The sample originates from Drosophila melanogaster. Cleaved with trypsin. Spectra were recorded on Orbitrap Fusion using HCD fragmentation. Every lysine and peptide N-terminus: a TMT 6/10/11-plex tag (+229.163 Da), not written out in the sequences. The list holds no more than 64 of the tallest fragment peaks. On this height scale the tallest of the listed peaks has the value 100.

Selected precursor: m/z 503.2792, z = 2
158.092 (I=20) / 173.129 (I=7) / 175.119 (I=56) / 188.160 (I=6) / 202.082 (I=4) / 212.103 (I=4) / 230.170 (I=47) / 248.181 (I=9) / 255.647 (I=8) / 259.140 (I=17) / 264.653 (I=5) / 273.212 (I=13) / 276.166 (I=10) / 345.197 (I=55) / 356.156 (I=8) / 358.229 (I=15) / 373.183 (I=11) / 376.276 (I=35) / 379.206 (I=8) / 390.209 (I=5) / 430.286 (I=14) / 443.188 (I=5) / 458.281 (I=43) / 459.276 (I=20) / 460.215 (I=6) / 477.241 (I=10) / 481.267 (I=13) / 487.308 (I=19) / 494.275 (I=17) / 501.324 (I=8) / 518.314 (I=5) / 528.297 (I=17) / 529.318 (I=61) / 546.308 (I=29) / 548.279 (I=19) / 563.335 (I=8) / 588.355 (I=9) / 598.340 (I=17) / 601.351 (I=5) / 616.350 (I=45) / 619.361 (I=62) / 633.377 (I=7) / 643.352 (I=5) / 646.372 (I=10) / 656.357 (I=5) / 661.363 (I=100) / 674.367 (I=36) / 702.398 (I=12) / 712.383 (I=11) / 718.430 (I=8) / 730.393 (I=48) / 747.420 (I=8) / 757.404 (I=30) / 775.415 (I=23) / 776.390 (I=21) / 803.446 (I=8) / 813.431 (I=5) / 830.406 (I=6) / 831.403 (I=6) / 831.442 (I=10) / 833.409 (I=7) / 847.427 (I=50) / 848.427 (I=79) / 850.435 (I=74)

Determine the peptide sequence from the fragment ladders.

At charge 2+, a precursor m/z of 503.2792 gives a neutral mass of 1004.544 Da.

The y ladder begins at 19.018 (water plus a proton) and is read from the C-terminus:
y1 175.119: +156.101 = R
y2 276.166: +101.047 = T
y3 390.209: +114.043 = N
y4 477.241: +87.032 = S
y5 548.279: +71.038 = A
y6 661.363: +113.084 = L/I
Difference between MH+ and the last y ion: 344.19 = D with the terminal +229.16

b series, N-terminal end first, starting from the mass of a proton (1.007):
b1 345.197: +344.190 = D with the terminal +229.16
b2 458.281: +113.084 = L/I
b3 529.318: +71.037 = A
b4 616.350: +87.032 = S
b5 730.393: +114.043 = N
b6 831.442: +101.049 = T
Subtract the last b ion from the whole peptide (MH+, less water): 156.10 = R

Match = DLASNTR, mass (calc.) = 1004.545 Da. The mass differences alone cannot distinguish L from I.

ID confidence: near certain, 99%
Peak identities:
158.092: y1-NH3
175.119: y1
202.082: int(SN)
230.170: whole tag
259.140: y2-NH3
276.166: y2
345.197: b1
373.183: y3-NH3
390.209: y3
430.286: a2
458.281: b2
460.215: y4-NH3
477.241: y4
494.275: parent-H2O++
501.324: a3
529.318: b3
548.279: y5
588.355: a4
598.340: b4-H2O
616.350: b4
643.352: y6-H2O
661.363: y6
702.398: a5
712.383: b5-H2O
730.393: b5
803.446: a6
813.431: b6-H2O
831.442: b6